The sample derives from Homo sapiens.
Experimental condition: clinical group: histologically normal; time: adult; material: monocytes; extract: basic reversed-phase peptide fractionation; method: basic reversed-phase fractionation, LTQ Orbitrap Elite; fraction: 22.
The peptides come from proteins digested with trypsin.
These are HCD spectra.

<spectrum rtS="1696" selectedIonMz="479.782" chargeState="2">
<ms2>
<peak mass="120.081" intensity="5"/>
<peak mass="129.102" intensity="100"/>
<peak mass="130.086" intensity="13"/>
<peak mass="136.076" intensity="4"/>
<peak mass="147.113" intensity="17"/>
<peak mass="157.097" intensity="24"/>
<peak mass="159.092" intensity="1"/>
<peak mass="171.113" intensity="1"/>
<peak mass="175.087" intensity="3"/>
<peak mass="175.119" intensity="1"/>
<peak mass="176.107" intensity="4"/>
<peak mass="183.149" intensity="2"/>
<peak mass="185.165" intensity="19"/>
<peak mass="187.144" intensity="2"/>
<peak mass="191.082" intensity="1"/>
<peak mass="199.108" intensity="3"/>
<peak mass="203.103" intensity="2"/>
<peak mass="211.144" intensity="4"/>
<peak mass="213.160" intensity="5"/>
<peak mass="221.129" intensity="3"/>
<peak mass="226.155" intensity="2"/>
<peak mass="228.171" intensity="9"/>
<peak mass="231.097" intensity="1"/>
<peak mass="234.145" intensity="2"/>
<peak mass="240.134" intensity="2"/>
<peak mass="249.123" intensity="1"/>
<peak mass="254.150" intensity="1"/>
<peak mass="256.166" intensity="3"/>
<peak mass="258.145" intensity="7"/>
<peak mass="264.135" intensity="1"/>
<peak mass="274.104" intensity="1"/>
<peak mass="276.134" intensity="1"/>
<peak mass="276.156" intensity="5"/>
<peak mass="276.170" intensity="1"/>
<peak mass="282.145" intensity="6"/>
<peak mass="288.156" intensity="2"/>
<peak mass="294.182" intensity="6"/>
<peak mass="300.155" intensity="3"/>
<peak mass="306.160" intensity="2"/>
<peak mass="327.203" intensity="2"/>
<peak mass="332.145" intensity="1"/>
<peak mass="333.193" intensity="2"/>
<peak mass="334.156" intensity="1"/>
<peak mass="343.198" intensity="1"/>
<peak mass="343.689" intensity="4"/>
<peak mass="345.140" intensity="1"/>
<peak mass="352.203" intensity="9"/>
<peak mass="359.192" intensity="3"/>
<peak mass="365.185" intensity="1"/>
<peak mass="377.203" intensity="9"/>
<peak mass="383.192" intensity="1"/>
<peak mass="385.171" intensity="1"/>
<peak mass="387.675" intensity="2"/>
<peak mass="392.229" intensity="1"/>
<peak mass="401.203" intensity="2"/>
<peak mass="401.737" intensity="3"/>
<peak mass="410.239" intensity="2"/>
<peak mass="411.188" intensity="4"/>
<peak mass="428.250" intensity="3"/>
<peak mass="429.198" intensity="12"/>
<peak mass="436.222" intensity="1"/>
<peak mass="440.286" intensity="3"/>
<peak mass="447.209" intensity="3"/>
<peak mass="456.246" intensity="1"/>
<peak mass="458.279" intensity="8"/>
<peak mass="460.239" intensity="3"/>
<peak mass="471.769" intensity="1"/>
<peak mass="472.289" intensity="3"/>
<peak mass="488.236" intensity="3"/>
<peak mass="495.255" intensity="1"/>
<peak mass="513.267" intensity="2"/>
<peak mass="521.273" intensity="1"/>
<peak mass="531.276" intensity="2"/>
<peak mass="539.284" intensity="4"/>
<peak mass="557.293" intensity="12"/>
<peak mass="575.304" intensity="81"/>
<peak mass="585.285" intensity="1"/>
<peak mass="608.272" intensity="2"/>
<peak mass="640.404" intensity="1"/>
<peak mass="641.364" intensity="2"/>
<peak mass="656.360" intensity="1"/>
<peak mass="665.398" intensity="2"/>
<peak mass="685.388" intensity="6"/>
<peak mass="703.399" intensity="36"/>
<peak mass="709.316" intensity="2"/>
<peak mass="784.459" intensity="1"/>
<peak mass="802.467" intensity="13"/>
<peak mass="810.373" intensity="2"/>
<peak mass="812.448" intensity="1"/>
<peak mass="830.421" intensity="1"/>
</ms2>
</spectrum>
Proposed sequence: [Carbamyl]-LVKPTTEK (firm)
Molecular formula: C42H75N11O14; Monoisotopic mass: 957.5495 Da; Bond coverage: 6 of 7; Neutral mass: 957.549 Da
Assignments: 129.102 a(1) | 130.086 y(1)-NH3 | 147.113 y(1) | 157.097 b(1) | 171.113 PT-CO internal | 199.108 PT internal | 203.103 TT internal | 226.155 KP internal | 228.171 a(2) | 231.097 TE internal | 256.166 b(2) | 258.145 y(2)-H2O | 276.156 y(2) | 282.145 PTT-H2O internal | 288.156 y(5)^2 | 300.155 PTT internal | 327.203 KPT internal | 332.145 TTE internal | 343.198 y(6)-H2O^2 | 343.689 y(6)-NH3^2 | 352.203 y(6)^2 | 359.192 y(3)-H2O | 377.203 y(3) | 401.737 y(7)^2 | 428.250 KPTT internal | 429.198 PTTE internal | 460.239 y(4)-H2O | 557.293 y(5)-H2O | 575.304 y(5) | 665.398 b(6)-H2O | 685.388 y(6)-H2O | 703.399 y(6) | 784.459 y(7)-H2O | 802.467 y(7) | 812.448 b(7)